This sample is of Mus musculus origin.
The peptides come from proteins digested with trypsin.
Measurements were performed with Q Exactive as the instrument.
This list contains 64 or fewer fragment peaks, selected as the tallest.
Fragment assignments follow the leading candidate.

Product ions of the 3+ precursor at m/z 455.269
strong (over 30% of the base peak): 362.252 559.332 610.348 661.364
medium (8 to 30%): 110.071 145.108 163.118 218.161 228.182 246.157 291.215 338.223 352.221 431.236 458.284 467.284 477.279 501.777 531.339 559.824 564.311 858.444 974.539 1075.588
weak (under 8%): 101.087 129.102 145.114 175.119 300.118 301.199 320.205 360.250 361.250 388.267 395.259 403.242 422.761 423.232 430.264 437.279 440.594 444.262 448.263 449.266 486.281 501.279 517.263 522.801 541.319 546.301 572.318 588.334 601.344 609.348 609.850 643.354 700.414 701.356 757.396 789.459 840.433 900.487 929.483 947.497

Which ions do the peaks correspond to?
whole tag = 145.108; a1 = 218.161; b1 = 246.157; y1 = 291.215; internal PSD = 300.118; b4^2 = 352.221; y2 = 362.252; a3 = 403.242; b3 = 431.236; b6^2 = 444.262; prec-H2O^3 = 449.266; internal GQK(itraq4) = 458.284; y6^2 = 467.284; y3 = 477.279; b7^2 = 501.777; y7-NH3^2 = 522.801; y4-H2O = 546.301; y8^2 = 559.824; y4 = 564.311; internal K(itraq4)PSD = 572.318; y5-H2O = 643.354; y5 = 661.364

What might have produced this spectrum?
(itraq4)-TGQK(itraq4)PSDAK(itraq4) (firm)

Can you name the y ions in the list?
y1, y2, y3, y4, y5, y6 and y8.

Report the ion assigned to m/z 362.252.
m/z 362.252 is due to y2, that is, the last 2 residues (AK), charge 1+.

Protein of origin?
Dynein axonemal light chain 1 (Dnal1, Q05A62), residues 18 to 26.